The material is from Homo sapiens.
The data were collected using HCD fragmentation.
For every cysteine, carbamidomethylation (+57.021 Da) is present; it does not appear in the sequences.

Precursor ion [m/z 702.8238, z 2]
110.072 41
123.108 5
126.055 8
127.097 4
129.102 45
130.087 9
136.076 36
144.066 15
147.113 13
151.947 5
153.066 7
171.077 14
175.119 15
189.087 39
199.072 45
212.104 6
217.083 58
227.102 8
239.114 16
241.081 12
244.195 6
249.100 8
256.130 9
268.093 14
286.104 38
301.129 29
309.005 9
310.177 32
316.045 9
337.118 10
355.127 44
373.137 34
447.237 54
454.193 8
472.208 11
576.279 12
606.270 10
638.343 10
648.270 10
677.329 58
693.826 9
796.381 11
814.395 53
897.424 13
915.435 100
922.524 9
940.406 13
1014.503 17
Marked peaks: {"y7": 915.435, "b2": 217.083, "y5": 677.329, "y3": 447.237, "y6": 814.395, "b2-H2O": 199.072, "y1-H2O": 129.102, "immonium H": 110.072, "a2": 189.087, "b3-H2O": 286.104, "immonium Y": 136.076, "b4-H2O": 373.137, "y2": 310.177, "internal-HY": 301.129, "y8": 1014.503, "internal-TH": 239.114, "y1": 147.113, "b9-H2O": 940.406, "y7-H2O": 897.424, "y4": 576.279, "b5-H2O": 472.208, "y6-H2O": 796.381, "parent-H2O²⁺": 693.826, "y1-NH3": 130.087}
ID: DTSSVTHTEHYK [almost certain]
Modifications: none
Calculated monoisotopic mass: 1403.6317 Da
Intensity explained: 76%
Bonds covered: 9 of 11
Protein match: Heterogeneous nuclear ribonucleoprotein R (HNRNPR, O43390)
Species: Homo sapiens
Observed mass: 1403.633 Da
Order taken from the database: D1-T2